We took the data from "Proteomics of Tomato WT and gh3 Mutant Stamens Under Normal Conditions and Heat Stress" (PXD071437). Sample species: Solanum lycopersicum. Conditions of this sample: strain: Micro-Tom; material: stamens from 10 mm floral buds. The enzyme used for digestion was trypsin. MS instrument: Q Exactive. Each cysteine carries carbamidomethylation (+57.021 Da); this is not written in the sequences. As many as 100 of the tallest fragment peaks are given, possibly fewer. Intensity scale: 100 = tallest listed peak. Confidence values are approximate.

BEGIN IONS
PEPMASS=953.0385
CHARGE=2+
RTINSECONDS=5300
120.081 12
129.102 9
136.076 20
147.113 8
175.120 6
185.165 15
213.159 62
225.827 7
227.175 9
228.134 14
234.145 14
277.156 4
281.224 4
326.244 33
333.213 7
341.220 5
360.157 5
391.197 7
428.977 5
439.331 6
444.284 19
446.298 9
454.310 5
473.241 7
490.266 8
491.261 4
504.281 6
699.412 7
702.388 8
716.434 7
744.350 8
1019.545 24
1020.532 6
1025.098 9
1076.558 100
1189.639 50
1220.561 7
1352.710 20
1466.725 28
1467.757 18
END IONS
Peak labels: 129.102 y1-H2O, 136.076 Y immonium, 147.113 y1, 185.165 a2, 213.159 b2, 227.175 int LL, 228.134 int LN, 234.145 y2, 277.156 int YI, 326.244 b3, 333.213 y3, 341.220 int LLN, 391.197 int LNY, 439.331 b4, 446.298 y4, 504.281 int LLNY, 699.412 b6-NH3, 716.434 b6, 1019.545 y10, 1076.558 y11, 1189.639 y12, 1352.710 y13
Sequence: VLLLNYIGGATNTEIVSK
How sure: high
Other possibilities: -
Mods: none; Elemental formula: C86H145N21O27; Calculated monoisotopic mass: 1904.0619 Da; Precursor mass error: +0.3 ppm; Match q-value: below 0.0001; Protein: Protoporphyrinogen oxidase (LOC101259974, A0A3Q7EHA7); Location: 335-352; Order not fixed by the main ion series: V1-L2, G9-E14